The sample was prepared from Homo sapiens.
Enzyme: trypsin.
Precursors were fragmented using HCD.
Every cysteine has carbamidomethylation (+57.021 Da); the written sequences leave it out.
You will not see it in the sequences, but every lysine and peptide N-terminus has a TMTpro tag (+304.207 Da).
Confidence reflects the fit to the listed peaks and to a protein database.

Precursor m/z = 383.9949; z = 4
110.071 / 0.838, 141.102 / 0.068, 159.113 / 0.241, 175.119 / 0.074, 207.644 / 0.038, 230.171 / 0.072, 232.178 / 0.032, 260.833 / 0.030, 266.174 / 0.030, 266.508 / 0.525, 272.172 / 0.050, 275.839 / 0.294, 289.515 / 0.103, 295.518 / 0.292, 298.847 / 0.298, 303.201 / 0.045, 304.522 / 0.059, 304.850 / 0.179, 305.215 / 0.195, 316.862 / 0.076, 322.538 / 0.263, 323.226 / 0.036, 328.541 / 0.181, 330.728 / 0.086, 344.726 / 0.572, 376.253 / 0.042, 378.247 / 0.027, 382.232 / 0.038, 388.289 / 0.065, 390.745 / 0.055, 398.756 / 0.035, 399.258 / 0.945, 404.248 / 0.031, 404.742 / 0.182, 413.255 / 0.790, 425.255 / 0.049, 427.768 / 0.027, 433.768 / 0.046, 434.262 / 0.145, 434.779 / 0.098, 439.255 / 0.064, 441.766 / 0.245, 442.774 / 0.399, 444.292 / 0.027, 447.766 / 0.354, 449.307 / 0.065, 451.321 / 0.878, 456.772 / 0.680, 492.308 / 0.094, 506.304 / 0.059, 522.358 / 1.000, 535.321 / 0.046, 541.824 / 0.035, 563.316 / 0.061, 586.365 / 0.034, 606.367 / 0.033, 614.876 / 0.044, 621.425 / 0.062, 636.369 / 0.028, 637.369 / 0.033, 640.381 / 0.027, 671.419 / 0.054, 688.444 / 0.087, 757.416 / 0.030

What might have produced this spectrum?
RLNHSVAK
Chance of being right: 0.95
Also possible: none in contention

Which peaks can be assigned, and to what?
110.071 -> imm H, 275.839 -> b4+++, 304.850 -> b5+++, 305.215 -> cleaved tag, 344.726 -> b3++, 404.248 -> b4-H2O++, 404.742 -> b4-NH3++, 413.255 -> b4++, 447.766 -> b5-H2O++, 451.321 -> y1, 456.772 -> b5++, 506.304 -> b6++, 522.358 -> y2, 541.824 -> b7++, 621.425 -> y3, 671.419 -> b3-NH3, 688.444 -> b3

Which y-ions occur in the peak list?
y1, y2 and y3.

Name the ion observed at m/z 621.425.
The ion observed at m/z 621.425 is y3. It represents the last 3 residues (VAK), charge 1+.

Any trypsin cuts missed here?
Yes; the enzyme missed 1, after R1.